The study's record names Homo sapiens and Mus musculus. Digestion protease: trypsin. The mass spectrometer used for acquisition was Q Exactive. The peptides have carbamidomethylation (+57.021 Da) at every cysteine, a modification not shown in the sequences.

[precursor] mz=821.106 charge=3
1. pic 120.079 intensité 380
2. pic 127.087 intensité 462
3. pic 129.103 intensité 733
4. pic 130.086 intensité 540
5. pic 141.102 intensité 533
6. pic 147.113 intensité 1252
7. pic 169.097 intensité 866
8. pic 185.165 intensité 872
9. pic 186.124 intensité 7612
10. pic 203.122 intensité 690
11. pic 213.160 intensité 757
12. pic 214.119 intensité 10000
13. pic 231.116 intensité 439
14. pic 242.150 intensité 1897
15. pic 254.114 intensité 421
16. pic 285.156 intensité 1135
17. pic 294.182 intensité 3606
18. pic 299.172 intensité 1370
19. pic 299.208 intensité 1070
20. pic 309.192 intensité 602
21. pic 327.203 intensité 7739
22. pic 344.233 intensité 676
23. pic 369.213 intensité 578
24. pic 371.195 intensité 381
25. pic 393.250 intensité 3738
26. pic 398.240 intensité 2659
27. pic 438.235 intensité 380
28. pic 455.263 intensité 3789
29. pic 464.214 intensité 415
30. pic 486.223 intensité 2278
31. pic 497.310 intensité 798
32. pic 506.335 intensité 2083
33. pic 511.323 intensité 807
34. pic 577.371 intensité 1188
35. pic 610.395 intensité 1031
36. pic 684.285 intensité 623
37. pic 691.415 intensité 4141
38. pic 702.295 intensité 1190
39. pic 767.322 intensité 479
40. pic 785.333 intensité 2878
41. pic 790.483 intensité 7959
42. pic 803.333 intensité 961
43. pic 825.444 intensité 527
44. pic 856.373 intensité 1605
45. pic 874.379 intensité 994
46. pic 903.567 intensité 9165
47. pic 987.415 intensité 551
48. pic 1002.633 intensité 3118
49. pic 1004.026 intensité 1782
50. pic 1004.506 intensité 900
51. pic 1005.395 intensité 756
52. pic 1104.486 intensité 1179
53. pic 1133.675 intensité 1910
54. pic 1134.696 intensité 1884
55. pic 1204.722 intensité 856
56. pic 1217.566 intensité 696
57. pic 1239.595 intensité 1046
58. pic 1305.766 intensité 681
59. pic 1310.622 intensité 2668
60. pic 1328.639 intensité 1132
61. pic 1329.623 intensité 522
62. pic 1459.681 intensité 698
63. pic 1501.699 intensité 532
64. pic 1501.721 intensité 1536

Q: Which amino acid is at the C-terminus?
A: Lysine, written K.

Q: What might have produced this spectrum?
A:
1. NVLQPSSVDSQ(deam)TAMVLVNAIVFK (prob. 0.95)

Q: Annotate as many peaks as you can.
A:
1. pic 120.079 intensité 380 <immonium F>
2. pic 127.087 intensité 462 <n/a>
3. pic 129.103 intensité 733 <y1-H2O>
4. pic 130.086 intensité 540 <y1-NH3>
5. pic 141.102 intensité 533 <n/a>
6. pic 147.113 intensité 1252 <y1>
7. pic 169.097 intensité 866 <n/a>
8. pic 185.165 intensité 872 <internal VL-CO>
9. pic 186.124 intensité 7612 <a2>
10. pic 203.122 intensité 690 <internal MV-CO>
11. pic 213.160 intensité 757 <internal VL>
12. pic 214.119 intensité 10000 <b2>
13. pic 231.116 intensité 439 <internal MV>
14. pic 242.150 intensité 1897 <internal LQ>
15. pic 254.114 intensité 421 <n/a>
16. pic 285.156 intensité 1135 <internal VNA>
17. pic 294.182 intensité 3606 <y2>
18. pic 299.172 intensité 1370 <internal NAI>
19. pic 299.208 intensité 1070 <a3>
20. pic 309.192 intensité 602 <b3-H2O>
21. pic 327.203 intensité 7739 <b3>
22. pic 344.233 intensité 676 <n/a>
23. pic 369.213 intensité 578 <n/a>
24. pic 371.195 intensité 381 <internal PSSV>
25. pic 393.250 intensité 3738 <y3>
26. pic 398.240 intensité 2659 <internal LVNA>
27. pic 438.235 intensité 380 <b4-NH3>
28. pic 455.263 intensité 3789 <b4>
29. pic 464.214 intensité 415 <n/a>
30. pic 486.223 intensité 2278 <internal PSSVD>
31. pic 497.310 intensité 798 <n/a>
32. pic 506.335 intensité 2083 <y4>
33. pic 511.323 intensité 807 <n/a>
34. pic 577.371 intensité 1188 <y5>
35. pic 610.395 intensité 1031 <n/a>
36. pic 684.285 intensité 623 <n/a>
37. pic 691.415 intensité 4141 <y6>
38. pic 702.295 intensité 1190 <n/a>
39. pic 767.322 intensité 479 <n/a>
40. pic 785.333 intensité 2878 <n/a>
41. pic 790.483 intensité 7959 <y7>
42. pic 803.333 intensité 961 <n/a>
43. pic 825.444 intensité 527 <b8>
44. pic 856.373 intensité 1605 <n/a>
45. pic 874.379 intensité 994 <n/a>
46. pic 903.567 intensité 9165 <y8>
47. pic 987.415 intensité 551 <n/a>
48. pic 1002.633 intensité 3118 <y9>
49. pic 1004.026 intensité 1782 <y19^2+>
50. pic 1004.506 intensité 900 <n/a>
51. pic 1005.395 intensité 756 <n/a>
52. pic 1104.486 intensité 1179 <n/a>
53. pic 1133.675 intensité 1910 <y10>
54. pic 1134.696 intensité 1884 <n/a>
55. pic 1204.722 intensité 856 <y11>
56. pic 1217.566 intensité 696 <n/a>
57. pic 1239.595 intensité 1046 <b12-H2O>
58. pic 1305.766 intensité 681 <y12>
59. pic 1310.622 intensité 2668 <b13-H2O>
60. pic 1328.639 intensité 1132 <b13>
61. pic 1329.623 intensité 522 <n/a>
62. pic 1459.681 intensité 698 <b14>
63. pic 1501.699 intensité 532 <n/a>
64. pic 1501.721 intensité 1536 <n/a>

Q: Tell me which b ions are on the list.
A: b2, b3, b4, b8, b13 and b14.

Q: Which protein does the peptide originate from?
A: Ovalbumin (SERPINB14, P01012, Gallus gallus), residues 160 to 182.